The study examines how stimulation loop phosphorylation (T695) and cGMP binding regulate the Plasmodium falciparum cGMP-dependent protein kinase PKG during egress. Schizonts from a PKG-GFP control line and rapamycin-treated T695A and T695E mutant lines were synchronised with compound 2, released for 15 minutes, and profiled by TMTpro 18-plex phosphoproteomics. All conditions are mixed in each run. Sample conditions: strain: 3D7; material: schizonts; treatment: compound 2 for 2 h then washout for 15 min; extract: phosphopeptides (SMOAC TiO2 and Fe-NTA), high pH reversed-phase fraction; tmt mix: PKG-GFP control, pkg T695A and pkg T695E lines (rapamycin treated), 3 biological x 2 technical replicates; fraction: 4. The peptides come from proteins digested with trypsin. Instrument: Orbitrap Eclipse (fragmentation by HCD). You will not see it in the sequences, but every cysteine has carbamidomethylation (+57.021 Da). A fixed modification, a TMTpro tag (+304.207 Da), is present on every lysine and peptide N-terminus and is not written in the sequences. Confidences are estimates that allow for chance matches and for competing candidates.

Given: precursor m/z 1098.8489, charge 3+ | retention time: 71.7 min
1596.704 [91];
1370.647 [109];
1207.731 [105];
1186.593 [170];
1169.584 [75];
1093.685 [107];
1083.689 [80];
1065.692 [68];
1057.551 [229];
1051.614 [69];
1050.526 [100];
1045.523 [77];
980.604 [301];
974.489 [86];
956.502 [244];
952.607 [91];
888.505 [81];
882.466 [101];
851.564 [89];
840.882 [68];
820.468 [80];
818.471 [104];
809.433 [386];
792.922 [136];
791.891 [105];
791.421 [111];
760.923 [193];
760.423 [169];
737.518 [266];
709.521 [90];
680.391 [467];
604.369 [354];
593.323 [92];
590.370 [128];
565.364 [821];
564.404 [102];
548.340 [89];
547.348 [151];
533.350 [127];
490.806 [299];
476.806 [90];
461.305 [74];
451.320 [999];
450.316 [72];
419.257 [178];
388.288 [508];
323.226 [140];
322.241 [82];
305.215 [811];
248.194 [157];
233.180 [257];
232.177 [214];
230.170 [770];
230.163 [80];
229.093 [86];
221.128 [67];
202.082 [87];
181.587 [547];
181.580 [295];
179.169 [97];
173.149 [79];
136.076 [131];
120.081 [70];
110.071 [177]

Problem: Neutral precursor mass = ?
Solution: 3293.525 Da, where the mass equals 3 times (m/z − 1.00728).

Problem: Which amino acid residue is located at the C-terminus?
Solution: Lysine (K)

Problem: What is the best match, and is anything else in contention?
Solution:
- KNEINM[Oxidation]NDQDS[Phospho]DETFEDNK [confident]

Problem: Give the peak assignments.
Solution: {"imm F": 120.081, "intact tag": 305.215, "y1": 451.320, "b3 2+": 490.806, "b4 2+": 547.348, "y2-NH3": 548.340, "y2": 565.364, "b5 2+": 604.369, "y3": 680.391, "a1": 709.521, "b1": 737.518, "y4-H2O": 791.421, "y4": 809.433, "b2": 851.564, "a3": 952.607, "y5": 956.502, "b3": 980.604, "y6": 1057.551, "a4": 1065.692, "b4": 1093.685, "y7": 1186.593, "b5": 1207.731, "y9-H3PO4": 1370.647}

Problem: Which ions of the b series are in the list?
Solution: b1, b2, b3, b4 and b5.

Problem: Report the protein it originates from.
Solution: Uncharacterized protein (PF3D7_0820300, Q8IB38), residues 302 to 320.

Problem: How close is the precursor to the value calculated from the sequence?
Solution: Taking 1098.8478 as the calculated m/z, the error equals +1.0 ppm.